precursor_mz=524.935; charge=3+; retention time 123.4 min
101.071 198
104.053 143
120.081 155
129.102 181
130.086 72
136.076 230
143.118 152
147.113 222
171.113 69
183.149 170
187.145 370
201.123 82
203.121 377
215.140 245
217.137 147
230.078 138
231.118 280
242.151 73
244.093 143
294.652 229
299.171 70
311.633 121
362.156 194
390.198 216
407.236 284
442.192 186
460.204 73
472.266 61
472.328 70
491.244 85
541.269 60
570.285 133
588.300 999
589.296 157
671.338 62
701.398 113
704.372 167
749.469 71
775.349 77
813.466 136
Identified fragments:
  147.113 y1+ +K
  390.198 y4+ +GAD
  491.244 y5+ +T
  588.300 y6+ +P
  294.652 y6++
  231.118 b2+ +MV
  362.156 b3+ +M
  775.349 b7+
  129.102 y1-H2O+
  130.086 y1-NH3+
  570.285 y6-H2O+
  203.121 a2+
  242.151 internal IQ
  244.093 internal QD
  442.192 internal PTGAD
  101.071 imm(Q)
  104.053 imm(M)
Peptide candidates:
#1 MVMIQDGPLPTGADK 90%
Formula: C67H113N17O22S2 | Matched intensity: 54% | Bond coverage: 7 of 14 | Protein's organism: Homo sapiens | Measured neutral mass: 1571.783 Da | Stretches of unproven order: M1-V2, I4-G7, P8-L9, G12-D14

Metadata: Sample source (organism): Homo sapiens. Recorded for this sample: material: colorectal tissue, microdissected cells (FFPE); clinical group: adenoma. Proteins were cut into peptides with trypsin. For these spectra the fragmentation method was HCD.